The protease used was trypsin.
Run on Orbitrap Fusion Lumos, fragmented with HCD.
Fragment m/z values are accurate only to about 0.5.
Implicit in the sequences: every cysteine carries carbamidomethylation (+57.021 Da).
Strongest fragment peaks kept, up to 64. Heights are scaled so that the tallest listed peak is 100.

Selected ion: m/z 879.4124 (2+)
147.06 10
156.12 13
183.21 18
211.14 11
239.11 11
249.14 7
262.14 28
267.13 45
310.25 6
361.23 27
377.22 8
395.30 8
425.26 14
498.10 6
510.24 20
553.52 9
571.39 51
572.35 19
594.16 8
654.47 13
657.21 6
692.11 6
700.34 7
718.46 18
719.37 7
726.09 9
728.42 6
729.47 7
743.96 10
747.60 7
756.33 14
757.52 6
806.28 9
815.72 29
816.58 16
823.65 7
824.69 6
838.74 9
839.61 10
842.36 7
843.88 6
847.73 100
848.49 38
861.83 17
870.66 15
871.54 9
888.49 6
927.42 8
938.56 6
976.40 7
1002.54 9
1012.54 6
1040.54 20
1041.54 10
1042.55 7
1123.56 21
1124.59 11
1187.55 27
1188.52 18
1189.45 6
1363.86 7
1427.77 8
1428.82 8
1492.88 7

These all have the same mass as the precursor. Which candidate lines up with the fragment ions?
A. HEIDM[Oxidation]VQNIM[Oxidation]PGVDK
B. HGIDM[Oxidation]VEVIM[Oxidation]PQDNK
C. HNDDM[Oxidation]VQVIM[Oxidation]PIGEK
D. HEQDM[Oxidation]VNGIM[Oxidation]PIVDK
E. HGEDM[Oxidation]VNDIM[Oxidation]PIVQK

D fits best.

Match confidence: high
Labelled peaks: [(571.39, "y5"), (267.13, "b2"), (262.14, "y2"), (361.23, "y3"), (1187.55, "b10"), (510.24, "b4"), (1040.54, "b9"), (572.35, "y5 isotope"), (718.46, "y6"), (1188.52, "b10 isotope"), (870.66, "p-H2O++"), (756.33, "b6"), (239.11, "a2"), (147.06, "y1"), (1041.54, "b9 isotope"), (1002.54, "y9"), (395.30, "b3"), (927.42, "b8"), (377.22, "b3-H2O"), (249.14, "b2-H2O"), (719.37, "y6 isotope"), (842.36, "a7"), (700.34, "y6-H2O"), (728.42, "a6"), (1012.54, "a9"), (757.52, "b6 isotope"), (657.21, "b5"), (888.49, "y8")]